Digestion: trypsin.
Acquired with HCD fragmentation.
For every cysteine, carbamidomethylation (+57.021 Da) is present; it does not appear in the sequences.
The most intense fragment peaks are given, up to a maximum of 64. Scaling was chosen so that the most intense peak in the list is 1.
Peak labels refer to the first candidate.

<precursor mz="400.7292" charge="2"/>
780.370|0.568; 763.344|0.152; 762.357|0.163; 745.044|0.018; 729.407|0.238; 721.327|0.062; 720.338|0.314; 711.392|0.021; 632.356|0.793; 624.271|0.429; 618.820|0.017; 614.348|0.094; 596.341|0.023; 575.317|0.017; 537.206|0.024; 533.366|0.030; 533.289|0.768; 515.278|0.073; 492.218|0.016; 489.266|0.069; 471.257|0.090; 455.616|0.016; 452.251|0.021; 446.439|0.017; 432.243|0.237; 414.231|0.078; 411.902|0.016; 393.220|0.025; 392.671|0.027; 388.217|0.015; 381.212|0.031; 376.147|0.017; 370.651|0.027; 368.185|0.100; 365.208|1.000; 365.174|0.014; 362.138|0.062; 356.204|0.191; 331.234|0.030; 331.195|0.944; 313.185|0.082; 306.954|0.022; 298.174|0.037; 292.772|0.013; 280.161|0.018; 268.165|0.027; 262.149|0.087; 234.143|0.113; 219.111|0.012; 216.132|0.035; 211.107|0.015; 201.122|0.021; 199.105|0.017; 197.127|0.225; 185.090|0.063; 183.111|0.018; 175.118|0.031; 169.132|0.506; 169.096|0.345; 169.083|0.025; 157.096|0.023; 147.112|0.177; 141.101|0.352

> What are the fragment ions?
147.112 = y1+, 234.143 = y2+, 331.195 = y3+, 432.243 = y4+, 533.289 = y5+, 632.356 = y6+, 729.407 = y7+, 365.208 = y7++, 169.096 = b2+, 268.165 = b3+, 216.132 = y2-H2O+, 313.185 = y3-H2O+, 414.231 = y4-H2O+, 515.278 = y5-H2O+, 614.348 = y6-H2O+, 711.392 = y7-H2O+, 356.204 = y7-H2O++, 452.251 = b5-H2O+, 141.101 = a2+, 157.096 = int PS-CO, 169.132 = int PV-CO, 183.111 = int VT-H2O, 185.090 = int PS, 197.127 = int PV, 199.105 = int TP, 201.122 = int VT, 280.161 = int PVT-H2O, 298.174 = int PVT

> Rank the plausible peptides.
APVTTPSK (prob. 0.99)